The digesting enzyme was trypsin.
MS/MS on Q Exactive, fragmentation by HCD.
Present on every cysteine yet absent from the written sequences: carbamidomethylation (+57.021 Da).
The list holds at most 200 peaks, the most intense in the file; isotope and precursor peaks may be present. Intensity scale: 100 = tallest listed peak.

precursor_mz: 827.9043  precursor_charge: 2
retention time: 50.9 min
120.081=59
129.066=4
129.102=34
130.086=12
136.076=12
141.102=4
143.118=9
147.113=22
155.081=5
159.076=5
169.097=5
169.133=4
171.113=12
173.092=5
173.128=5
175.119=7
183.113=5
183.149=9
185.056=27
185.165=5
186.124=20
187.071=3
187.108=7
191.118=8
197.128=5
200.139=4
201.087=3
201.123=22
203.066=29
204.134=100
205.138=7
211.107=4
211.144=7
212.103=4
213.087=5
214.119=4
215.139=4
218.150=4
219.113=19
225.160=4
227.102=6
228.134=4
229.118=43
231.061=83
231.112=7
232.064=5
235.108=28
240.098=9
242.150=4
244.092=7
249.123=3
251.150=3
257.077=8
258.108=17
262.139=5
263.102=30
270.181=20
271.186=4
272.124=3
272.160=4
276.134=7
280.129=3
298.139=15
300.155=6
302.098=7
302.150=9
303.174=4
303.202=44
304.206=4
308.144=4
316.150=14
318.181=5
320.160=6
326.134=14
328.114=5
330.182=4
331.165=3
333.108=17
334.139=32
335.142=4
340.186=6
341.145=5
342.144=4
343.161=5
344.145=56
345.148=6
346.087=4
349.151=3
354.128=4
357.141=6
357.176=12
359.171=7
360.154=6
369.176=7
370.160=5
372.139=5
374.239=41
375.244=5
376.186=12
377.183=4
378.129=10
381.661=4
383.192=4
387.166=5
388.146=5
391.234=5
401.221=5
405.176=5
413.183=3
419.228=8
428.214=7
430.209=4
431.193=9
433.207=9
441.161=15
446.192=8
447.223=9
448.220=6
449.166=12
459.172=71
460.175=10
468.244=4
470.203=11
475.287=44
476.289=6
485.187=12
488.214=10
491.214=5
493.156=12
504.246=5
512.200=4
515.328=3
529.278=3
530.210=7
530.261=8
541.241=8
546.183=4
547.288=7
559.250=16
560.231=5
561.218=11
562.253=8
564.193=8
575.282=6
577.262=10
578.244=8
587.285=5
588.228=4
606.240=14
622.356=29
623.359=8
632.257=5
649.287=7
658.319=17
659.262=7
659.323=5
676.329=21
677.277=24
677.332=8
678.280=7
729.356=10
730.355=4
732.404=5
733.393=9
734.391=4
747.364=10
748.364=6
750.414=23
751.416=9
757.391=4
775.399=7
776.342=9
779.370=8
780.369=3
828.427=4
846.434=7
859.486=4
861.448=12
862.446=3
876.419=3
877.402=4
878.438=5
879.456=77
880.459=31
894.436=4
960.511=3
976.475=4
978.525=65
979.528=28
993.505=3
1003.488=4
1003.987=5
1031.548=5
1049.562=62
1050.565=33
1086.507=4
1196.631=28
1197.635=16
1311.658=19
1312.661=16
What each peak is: 147.113 y1, 204.134 y2, 303.202 y3, 374.239 y4, 475.287 y5, 622.356 y6, 750.414 y7, 879.456 y8, 978.525 y9, 1049.562 y10, 1196.631 y11, 1311.658 y12, 231.061 b2, 344.145 b3, 459.172 b4, 606.240 b5, 677.277 b6, 776.342 b7, 129.102 y1-H2O, 130.086 y1-NH3, 186.124 y2-H2O, 187.108 y2-NH3, 732.404 y7-H2O, 733.393 y7-NH3, 861.448 y8-H2O, 960.511 y9-H2O, 1031.548 y10-H2O, 326.134 b3-H2O, 441.161 b4-H2O, 588.228 b5-H2O, 659.262 b6-H2O, 203.066 a2, 316.150 a3, 578.244 a5, 649.287 a6, 143.118 internal AV-CO, 155.081 internal TA-H2O, 171.113 internal AV, 173.092 internal TA, 191.118 internal FA-CO, 201.123 internal DL-CO, 219.113 internal FA, 228.134 internal AVG, 229.118 internal DL, 231.112 internal FT-H2O, 235.108 internal DF-CO, 240.098 internal EQ-H2O, 249.123 internal FT, 258.108 internal EQ, 263.102 internal DF, 272.160 internal TAV, 276.134 internal QF, 300.155 internal AVE, 302.150 internal FTA-H2O, 318.181 internal FAV, 320.160 internal FTA, 334.139 internal DFA, 357.176 internal VEQ, 359.171 internal QFT-H2O, 376.186 internal LDF, 377.183 internal QFT, 387.166 internal EQF-H2O, 405.176 internal EQF, 419.228 internal FTAV, 428.214 internal AVEQ, 433.207 internal DFAV, 447.223 internal LDFA, 448.220 internal QFTA, 491.214 internal DLDF, 504.246 internal VEQF, 120.081 immonium F, 205.138 y2 iso1, 232.064 b2 iso1, 304.206 y3 iso1, 335.142 internal DFA iso1, 345.148 b3 iso1, 375.244 y4 iso1, 460.175 b4 iso1, 476.289 y5 iso1, 623.359 y6 iso1, 678.280 b6 iso1, 734.391 y7-NH3 iso1, 751.416 y7 iso1, 862.446 y8-H2O iso1, 880.459 y8 iso1, 979.528 y9 iso1, 1050.565 y10 iso1, 1197.635 y11 iso1, 1312.661 y12 iso1
Candidate: DDLDFAVEQFTAVGK (99%)
Mods: none; Chemical formula: C74H111N17O26; Calculated monoisotopic mass: 1653.7886 Da; Precursor error: +3.3 ppm; Share of listed intensity explained: 70%; Protein match: 8-amino-7-oxononanoate synthase (COPRO5265_1289, B5Y9Z4); Species: Coprothermobacter proteolyticus; Precursor neutral mass: 1653.794 Da; Residues the ladder does not order: none